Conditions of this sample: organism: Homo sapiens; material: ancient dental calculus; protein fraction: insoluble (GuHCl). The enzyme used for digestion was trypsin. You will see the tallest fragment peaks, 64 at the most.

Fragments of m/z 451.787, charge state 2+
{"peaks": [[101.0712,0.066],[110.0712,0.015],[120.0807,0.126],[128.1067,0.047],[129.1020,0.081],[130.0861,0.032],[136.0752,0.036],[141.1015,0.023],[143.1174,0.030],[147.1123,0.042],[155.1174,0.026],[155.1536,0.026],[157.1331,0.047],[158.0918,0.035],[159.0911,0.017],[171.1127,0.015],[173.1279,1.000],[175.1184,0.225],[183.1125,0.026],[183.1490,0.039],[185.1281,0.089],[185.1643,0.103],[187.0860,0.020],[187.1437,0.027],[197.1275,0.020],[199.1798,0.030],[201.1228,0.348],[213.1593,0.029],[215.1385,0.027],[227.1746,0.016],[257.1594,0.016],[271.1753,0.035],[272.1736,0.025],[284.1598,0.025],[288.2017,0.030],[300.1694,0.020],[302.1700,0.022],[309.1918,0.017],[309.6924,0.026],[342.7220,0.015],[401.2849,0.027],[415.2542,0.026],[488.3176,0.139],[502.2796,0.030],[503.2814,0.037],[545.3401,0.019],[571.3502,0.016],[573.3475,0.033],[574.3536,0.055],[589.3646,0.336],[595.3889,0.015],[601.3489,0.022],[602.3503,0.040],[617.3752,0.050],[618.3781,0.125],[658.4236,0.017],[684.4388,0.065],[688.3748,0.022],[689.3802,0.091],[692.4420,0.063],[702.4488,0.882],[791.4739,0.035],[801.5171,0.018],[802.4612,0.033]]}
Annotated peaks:
158.0918  y1-NH3
173.1279  a2
175.1184  y1
183.1125  b2-H2O
185.1643  int(VL-CO)
187.1437  int(LT-CO)
197.1275  int(LT-H2O)
199.1798  int(LL-CO)
201.1228  b2
213.1593  int(VL)
215.1385  int(LT)
227.1746  int(LL)
271.1753  y2-NH3
284.1598  int(LTS-H2O)
288.2017  y2
302.1700  int(LTS)
342.7220  y6-H2O 2+
401.2849  y3
415.2542  b4
488.3176  y4
571.3502  y5-H2O
589.3646  y5
684.4388  y6-H2O
702.4488  y6
801.5171  y7
Matches:
1) TVLTSLLR - confident
Mods: none
Formula: C40H75N11O12
Monoisotopic mass: 901.5597 Da
Stretches of unproven order: none